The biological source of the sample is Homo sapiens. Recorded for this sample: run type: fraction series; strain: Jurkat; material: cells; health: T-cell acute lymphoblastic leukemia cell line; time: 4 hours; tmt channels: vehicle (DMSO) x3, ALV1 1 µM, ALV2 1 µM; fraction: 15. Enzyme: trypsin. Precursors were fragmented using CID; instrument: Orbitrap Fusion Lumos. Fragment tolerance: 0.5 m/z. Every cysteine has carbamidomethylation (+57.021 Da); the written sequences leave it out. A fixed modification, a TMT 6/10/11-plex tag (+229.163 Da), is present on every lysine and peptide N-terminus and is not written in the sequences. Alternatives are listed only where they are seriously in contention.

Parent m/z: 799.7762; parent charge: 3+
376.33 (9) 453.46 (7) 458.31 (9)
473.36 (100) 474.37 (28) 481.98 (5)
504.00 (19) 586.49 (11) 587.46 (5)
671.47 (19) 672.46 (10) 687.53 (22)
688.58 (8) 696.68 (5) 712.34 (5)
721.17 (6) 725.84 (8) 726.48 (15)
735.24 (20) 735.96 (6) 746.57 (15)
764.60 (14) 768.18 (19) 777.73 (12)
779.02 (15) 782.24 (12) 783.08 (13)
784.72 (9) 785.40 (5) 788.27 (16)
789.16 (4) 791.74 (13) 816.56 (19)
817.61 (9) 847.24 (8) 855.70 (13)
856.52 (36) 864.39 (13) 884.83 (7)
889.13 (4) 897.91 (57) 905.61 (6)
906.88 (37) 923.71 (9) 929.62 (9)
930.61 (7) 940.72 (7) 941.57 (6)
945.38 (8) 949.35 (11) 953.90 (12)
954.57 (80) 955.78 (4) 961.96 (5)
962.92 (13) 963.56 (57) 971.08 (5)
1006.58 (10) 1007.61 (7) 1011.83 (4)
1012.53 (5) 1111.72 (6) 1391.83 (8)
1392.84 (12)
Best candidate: LDNVPHTPS[+27.9949]SYIETLPK 45%; LDNVPHTPSS[+27.9949]YIETLPK 45%
Too few site-determining ions to place the modification firmly.
Taxon: Homo sapiens | Measured neutral mass: 2396.307 Da
Fragment annotation, taking the likeliest candidate:
376.33 → y1
453.46 → b6^2
458.31 → b2
473.36 → y2
474.37 → y2+i
504.00 → b7^2
586.49 → y3
587.46 → y3+i
671.47 → b4
672.46 → b4+i
687.53 → y4
688.58 → y4+i
696.68 → y10^2
735.24 → b11^2
791.74 → b12^2
816.56 → y5
817.61 → y5+i
864.39 → y13^2
897.91 → b14-H2O^2 or b14-NH3^2
905.61 → b6
906.88 → b14^2
929.62 → y6
930.61 → y6+i
962.92 → b15^2
1006.58 → b7
1007.61 → b7+i
1011.83 → b16^2
1391.83 → y10